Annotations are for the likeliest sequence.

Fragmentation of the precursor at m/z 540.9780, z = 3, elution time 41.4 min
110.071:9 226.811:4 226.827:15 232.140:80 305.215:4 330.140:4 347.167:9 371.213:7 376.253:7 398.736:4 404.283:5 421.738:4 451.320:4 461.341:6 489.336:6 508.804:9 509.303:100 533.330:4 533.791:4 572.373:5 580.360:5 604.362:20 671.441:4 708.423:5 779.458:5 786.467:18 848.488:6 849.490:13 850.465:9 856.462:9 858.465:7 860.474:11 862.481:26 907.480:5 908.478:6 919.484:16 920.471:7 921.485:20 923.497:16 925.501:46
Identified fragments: [(604.36, "b3"), (110.07, "H immonium"), (371.21, "b4++"), (779.46, "y4"), (708.42, "y3"), (580.36, "y2"), (533.33, "b2"), (451.32, "y1"), (421.74, "b5++"), (305.22, "tag ion")]
Best hit: (tmtpro)-DLAHTAQEK(tmtpro), secure, 99%
Calculated mass: 1619.9128 Da; Mass error: -0.4 ppm; Backbone bonds with an ion: 7 of 8; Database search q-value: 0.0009; Organism: Bdellovibrio bacteriovorus

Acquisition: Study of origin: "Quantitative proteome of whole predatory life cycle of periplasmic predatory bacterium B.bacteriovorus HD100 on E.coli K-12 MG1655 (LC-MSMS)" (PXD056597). This one is from Bdellovibrio bacteriovorus HD100. Enzyme: trypsin. For these measurements the instrument was Orbitrap Fusion Lumos.